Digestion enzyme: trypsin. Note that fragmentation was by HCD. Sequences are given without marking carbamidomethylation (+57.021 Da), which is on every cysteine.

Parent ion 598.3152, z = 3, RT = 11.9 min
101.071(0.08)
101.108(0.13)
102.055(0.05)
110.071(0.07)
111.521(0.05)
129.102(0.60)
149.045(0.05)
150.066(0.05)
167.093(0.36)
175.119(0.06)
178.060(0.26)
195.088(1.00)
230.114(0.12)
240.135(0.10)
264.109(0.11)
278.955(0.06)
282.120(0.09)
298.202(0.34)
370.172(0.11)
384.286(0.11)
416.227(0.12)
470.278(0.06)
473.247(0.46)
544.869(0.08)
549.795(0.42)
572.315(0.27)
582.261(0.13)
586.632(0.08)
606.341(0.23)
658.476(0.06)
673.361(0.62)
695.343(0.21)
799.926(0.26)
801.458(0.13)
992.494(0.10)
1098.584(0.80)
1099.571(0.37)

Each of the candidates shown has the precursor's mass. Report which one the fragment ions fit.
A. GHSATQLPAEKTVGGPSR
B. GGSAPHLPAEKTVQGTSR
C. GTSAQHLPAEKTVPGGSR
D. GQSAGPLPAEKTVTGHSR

Candidate A: GHSATQLPAEKTVGGPSR.

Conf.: 0.99
Annotation:
* 195.088 = b2
* 1098.584 = y11
* 673.361 = y7
* 473.247 = y5
* 549.795 = y11²⁺
* 167.093 = a2
* 572.315 = y6
* 799.926 = y16²⁺
* 606.341 = y12²⁺
* 695.343 = b7
* 101.108 = immonium K
* 582.261 = b6
* 801.458 = y8
* 230.114 = internal TQ
* 416.227 = y4
* 264.109 = b3-H2O
* 992.494 = b10
* 282.120 = b3
* 101.071 = immonium Q
* 110.071 = immonium H
* 175.119 = y1
* 102.055 = immonium E